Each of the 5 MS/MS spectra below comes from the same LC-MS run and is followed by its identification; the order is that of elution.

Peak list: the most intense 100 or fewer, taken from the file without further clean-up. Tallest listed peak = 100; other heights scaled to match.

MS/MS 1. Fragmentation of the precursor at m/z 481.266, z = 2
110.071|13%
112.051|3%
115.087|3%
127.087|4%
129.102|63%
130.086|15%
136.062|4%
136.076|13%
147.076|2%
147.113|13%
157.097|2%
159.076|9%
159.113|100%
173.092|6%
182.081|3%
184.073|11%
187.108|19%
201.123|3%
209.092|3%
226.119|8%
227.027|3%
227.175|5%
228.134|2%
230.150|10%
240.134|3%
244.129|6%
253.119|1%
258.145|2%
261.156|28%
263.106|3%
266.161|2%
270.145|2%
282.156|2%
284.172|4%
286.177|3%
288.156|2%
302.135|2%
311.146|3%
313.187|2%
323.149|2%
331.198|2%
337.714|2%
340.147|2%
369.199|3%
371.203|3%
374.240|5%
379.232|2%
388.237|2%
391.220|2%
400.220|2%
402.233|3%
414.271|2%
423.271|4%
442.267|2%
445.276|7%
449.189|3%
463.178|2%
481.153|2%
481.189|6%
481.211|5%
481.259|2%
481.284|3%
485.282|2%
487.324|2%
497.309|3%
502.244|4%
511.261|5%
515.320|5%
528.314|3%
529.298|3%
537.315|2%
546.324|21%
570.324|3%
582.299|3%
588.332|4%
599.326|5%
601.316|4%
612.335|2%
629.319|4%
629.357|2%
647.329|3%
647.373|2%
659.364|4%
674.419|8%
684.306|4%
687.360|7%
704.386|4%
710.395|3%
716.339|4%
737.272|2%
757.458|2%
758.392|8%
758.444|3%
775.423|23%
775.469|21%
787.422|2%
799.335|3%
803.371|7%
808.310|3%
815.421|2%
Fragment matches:
y1 +K 147.113
y6 704.386
y7 +A 775.423
b2 +SV 187.108
b3 +A 258.145
b5 +AR 485.282
b7 +MA 687.360
b8 +Q 815.421
y1-H2O 129.102
y1-NH3 130.086
y7-NH3 758.392
b3-H2O 240.134
a2 159.113
a3 230.150
a7 659.364
a8 787.422
Peptide call: SVAARMAQK
How sure: firm
Elemental formula: C39H72N14O12S
Theoretical neutral mass: 960.5175 Da
Source protein: Uncharacterized protein KIAA0930 (KIAA0930, Q6ICG6)
Probable co-eluting peptide: SVTKTALNK, 2+, precursor 481.29. Ions: y2 261.156, b3 288.156, y3 374.240, y4 445.276, y5 546.324, b6 588.332, y6 674.419, y7 775.469

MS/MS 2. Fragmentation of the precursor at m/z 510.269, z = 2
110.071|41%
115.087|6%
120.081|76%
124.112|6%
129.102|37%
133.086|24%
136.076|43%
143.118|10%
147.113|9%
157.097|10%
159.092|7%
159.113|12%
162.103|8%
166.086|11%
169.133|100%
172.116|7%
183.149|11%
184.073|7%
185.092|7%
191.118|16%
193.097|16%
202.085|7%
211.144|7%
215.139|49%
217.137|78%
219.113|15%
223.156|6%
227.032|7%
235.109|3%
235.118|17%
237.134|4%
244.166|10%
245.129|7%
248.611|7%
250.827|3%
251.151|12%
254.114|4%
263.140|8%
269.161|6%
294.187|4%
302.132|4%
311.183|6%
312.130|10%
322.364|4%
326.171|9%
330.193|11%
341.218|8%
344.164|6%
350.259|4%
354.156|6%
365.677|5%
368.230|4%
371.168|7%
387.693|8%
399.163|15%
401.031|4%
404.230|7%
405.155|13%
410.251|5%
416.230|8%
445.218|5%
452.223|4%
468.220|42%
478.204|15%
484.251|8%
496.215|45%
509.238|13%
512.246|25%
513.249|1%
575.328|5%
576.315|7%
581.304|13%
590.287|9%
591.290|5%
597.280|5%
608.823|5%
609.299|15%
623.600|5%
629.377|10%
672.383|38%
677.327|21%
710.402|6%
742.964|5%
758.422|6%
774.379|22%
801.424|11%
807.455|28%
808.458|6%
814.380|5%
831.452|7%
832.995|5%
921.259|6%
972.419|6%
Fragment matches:
y1 +F 166.086
y2 +P 263.140
y5 +GRV 575.328
y6 +P 672.383
y7 +E 801.424
b2 +FA 219.113
y2-H2O 245.129
a2 191.118
F immonium 120.081
Peptide call: FAEPGRVPF
How sure: good
Elemental formula: C49H70N12O12
Theoretical neutral mass: 1018.5236 Da

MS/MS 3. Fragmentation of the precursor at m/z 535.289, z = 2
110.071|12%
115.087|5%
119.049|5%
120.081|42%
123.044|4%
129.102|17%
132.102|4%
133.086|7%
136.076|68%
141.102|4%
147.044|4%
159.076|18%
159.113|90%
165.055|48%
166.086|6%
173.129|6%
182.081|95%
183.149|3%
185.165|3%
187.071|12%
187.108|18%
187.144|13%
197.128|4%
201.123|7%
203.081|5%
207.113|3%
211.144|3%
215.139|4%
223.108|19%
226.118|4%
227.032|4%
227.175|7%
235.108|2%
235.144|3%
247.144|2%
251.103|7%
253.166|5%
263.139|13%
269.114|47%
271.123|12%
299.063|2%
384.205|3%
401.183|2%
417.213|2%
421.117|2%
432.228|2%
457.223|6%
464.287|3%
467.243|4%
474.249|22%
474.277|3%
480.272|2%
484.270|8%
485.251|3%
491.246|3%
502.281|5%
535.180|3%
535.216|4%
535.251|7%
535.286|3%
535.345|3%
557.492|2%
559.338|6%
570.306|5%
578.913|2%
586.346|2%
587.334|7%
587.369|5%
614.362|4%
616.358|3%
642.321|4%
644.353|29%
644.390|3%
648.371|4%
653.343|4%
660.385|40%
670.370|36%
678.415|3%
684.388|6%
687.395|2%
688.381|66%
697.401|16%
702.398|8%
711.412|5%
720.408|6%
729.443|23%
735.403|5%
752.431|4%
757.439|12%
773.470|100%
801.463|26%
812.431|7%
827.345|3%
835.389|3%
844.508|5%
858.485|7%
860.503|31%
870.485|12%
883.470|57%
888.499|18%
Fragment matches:
y1 +Y 182.081
y2 +S 269.114
y6 752.431
y7 +M 883.470
b2 +SV 187.108
b4 +MR 474.249
b5 +L 587.334
b6 +T 688.381
b7 +I 801.463
b8 +S 888.499
y2-H2O 251.103
y6-NH3 735.403
b4-NH3 457.223
b5-NH3 570.306
b6-H2O 670.370
b8-H2O 870.485
a2 159.113
a5 559.338
a6 660.385
a7 773.470
a8 860.503
precursor++ 535.286
int(IS-CO) 173.129
int(LT-CO) 187.144
int(LT-H2O) 197.128
int(IS) 201.123
int(LT) 215.139
int(MRLT) 502.281
Y immonium 136.076
Peptide call: SVMRLTISY
How sure: firm
Elemental formula: C47H80N12O14S
Theoretical neutral mass: 1068.5638 Da
Source protein: Hypoxia-inducible factor 1-alpha (HIF1A, Q16665)

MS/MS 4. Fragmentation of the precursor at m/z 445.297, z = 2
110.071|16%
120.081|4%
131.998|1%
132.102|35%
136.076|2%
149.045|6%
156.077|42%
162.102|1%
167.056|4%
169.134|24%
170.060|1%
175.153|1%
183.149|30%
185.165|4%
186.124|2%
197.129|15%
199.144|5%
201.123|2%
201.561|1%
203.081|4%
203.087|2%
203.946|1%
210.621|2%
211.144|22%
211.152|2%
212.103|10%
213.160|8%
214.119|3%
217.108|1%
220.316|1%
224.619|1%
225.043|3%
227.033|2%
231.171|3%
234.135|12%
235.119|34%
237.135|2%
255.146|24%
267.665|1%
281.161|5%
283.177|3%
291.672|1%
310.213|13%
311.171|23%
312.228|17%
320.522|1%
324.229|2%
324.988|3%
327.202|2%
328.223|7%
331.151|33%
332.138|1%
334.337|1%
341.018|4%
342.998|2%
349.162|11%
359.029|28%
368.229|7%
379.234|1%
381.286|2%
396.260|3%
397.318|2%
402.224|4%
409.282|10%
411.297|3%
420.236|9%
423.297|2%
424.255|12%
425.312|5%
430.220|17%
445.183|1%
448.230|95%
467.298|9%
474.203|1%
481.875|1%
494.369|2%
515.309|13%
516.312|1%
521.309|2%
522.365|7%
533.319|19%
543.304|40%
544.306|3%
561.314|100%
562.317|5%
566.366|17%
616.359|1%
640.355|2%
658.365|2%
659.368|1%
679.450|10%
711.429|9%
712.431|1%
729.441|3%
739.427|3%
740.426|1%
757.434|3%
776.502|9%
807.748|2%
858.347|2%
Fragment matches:
y1 +H 156.077
y2 +V 255.146
y3 +I 368.229
y4 +V 467.298
y5 +V 566.366
y6 +L 679.450
y7 +P 776.502
b2 +LP 211.144
b3 +L 324.229
b4 +V 423.297
b5 +V 522.365
y2-H2O 237.135
a2 183.149
a5 494.369
int(PLV) 310.213
int(LVV) 312.228
int(PLVV) 409.282
int(VVIV) 411.297
int(LVVI) 425.312
H immonium 110.071
Peptide call: LPLVVIVH
How sure: firm
Elemental formula: C44H76N10O9
Theoretical neutral mass: 888.5797 Da
Source protein: Signal transducer and activator of transcription 6 (STAT6, P42226)

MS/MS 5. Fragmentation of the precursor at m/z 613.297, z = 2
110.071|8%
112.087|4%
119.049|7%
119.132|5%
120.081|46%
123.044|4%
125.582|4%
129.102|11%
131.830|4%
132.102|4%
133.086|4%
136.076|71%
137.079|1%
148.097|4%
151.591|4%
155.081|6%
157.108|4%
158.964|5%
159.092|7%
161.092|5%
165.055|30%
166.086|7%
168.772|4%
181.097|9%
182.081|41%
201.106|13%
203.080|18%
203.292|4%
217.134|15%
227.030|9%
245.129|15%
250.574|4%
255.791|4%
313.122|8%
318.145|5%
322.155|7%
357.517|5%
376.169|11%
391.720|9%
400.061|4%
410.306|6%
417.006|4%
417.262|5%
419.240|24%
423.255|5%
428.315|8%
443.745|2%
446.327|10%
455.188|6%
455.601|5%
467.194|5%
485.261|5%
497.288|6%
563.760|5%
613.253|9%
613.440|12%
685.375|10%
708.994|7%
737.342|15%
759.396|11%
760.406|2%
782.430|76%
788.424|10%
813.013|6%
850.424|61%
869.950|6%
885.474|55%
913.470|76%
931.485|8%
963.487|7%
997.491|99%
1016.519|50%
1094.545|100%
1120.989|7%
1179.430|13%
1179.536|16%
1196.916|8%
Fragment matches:
y1 +Y 182.081
y2 +M 313.122
y4 +PG 467.194
y7 +RGG 737.342
y8 +L 850.424
y9 +F 997.491
y10 +P 1094.545
b3 +MPF 376.169
b7 759.396
b9 +PG 913.470
a2 201.106
a9 885.474
int(GP) 155.081
int(PF-CO) 217.134
int(PF) 245.129
int(FLR) 417.262
R-NH3 immonium 112.087
F immonium 120.081
Y immonium 136.076
Y immonium isotope 137.079
b7 isotope 760.406
Peptide call: MPFLRGGPGMY
How sure: firm
Elemental formula: C56H84N14O13S2
Theoretical neutral mass: 1224.5784 Da
Source protein: E3 ubiquitin-protein ligase MYCBP2 (MYCBP2, O75592)

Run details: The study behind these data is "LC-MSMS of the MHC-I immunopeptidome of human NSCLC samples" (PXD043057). organism=Homo sapiens. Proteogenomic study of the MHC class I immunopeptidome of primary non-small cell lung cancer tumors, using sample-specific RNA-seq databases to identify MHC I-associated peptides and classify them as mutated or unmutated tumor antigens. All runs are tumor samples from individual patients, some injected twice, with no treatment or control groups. Conditions of this sample: material: lung tumor tissue; clinical group: non-small cell lung carcinoma; extract: MHC class I immunoprecipitation (W6/32), eluted peptides. A protease was not used on the sample before the peptides were measured. MS used: orbitrap.